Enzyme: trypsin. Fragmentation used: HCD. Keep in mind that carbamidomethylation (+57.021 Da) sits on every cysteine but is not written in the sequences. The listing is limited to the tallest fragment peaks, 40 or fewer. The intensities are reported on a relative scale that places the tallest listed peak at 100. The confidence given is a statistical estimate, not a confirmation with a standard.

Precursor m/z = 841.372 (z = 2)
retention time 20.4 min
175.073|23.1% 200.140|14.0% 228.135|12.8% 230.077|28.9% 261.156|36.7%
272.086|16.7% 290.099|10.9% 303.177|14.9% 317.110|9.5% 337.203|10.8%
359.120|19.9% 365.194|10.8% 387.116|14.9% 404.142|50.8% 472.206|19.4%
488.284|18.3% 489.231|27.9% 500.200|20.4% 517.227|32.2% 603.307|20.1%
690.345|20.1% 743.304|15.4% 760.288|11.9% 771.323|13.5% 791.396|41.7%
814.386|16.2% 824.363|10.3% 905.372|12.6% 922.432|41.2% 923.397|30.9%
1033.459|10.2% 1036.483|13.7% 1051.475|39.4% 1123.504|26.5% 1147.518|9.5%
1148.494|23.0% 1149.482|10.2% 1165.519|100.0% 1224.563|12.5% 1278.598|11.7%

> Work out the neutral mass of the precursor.
Neutral mass = 2 × (m/z − 1.00728) = 1680.729 Da.

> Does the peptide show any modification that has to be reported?
Negative.

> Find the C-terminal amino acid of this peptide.
That is lysine (K).

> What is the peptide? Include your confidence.
* SSDNINEMTSDNINK: 99%

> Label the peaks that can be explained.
{"y2": 261.156, "y4": 488.284, "y5": 603.307, "y6": 690.345, "y7": 791.396, "y8": 922.432, "y9": 1051.475, "y10": 1165.519, "y11": 1278.598, "b2": 175.073, "b3": 290.099, "b4": 404.142, "b5": 517.227, "y9-H2O": 1033.459, "y10-H2O": 1147.518, "y10-NH3": 1148.494, "b3-H2O": 272.086, "b4-NH3": 387.116, "b5-NH3": 500.200, "a5": 489.231, "internal NI-CO": 200.140, "internal NI": 228.135, "internal DN": 230.077, "internal SDN": 317.110}

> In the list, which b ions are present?
b2, b3, b4 and b5.

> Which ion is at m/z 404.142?
At m/z 404.142: b4, corresponding to the first 4 residues (SSDN), charge 1+.